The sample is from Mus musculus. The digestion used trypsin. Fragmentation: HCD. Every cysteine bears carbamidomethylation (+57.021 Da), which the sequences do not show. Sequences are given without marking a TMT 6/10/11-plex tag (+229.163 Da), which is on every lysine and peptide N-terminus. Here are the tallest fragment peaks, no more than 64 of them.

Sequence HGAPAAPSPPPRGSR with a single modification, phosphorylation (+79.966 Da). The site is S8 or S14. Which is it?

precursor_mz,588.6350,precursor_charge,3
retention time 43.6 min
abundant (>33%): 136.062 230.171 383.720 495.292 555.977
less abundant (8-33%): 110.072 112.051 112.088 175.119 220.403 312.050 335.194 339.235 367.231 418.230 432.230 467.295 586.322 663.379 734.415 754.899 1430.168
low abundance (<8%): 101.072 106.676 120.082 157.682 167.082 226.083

The peptide is HGAPAAPS(ph)PPPRGSR, with the modification on S8. Putting the modification on S8 matches y6 2+ at 335.194 and y7 2+ at 383.720; putting it on S14 does not.

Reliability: 0.99
Peak labels:
m/z 110.072: imm(H)
m/z 112.088: imm(R-NH3)
m/z 175.119: y1
m/z 230.171: cleaved tag
m/z 335.194: y6 2+
m/z 339.235: a1
m/z 367.231: b1
m/z 383.720: y7 2+
m/z 418.230: y8-H3PO4 2+
m/z 467.295: a3
m/z 495.292: b3
m/z 555.977: prec-H3PO4 3+
m/z 586.322: y12-H3PO4 2+
m/z 663.379: b5
m/z 734.415: b6